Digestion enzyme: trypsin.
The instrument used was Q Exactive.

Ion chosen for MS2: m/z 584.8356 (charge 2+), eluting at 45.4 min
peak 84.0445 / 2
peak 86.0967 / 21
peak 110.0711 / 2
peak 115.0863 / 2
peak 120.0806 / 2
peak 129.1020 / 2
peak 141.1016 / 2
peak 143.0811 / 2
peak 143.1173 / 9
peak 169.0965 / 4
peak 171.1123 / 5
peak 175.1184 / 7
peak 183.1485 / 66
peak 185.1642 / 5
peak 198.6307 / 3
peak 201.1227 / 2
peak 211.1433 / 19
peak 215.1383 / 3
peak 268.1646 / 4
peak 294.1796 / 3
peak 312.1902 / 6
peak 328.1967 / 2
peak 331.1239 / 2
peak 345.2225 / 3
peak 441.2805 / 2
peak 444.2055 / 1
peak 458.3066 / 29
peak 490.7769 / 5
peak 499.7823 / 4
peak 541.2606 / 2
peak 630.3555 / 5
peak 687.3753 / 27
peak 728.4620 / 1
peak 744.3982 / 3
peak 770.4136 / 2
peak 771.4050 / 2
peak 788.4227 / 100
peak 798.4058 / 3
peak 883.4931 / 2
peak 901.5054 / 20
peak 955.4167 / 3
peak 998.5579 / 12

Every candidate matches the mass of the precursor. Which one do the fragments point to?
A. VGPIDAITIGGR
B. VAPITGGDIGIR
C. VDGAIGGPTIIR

Answer: B, VAPITGGDIGIR.

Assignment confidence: 99%
Assigned peaks: 175.12 y1+, 345.22 y3+, 458.31 y4+, 630.36 y6+, 687.38 y7+, 788.42 y8+, 901.51 y9+, 998.56 y10+, 499.78 y10++, 171.11 b2+, 268.16 b3+, 328.20 y3-NH3+, 441.28 y4-NH3+, 770.41 y8-H2O+, 883.49 y9-H2O+, 490.78 y10-H2O++, 143.12 a2+, 141.10 internal AP-CO, 169.10 internal AP, 183.15 internal PI-CO, 211.14 internal PI, 215.14 internal IT, 294.18 internal PIT-H2O, 312.19 internal PIT, 331.12 internal TGGD, 541.26 internal PITGGD, 86.10 L/I immonium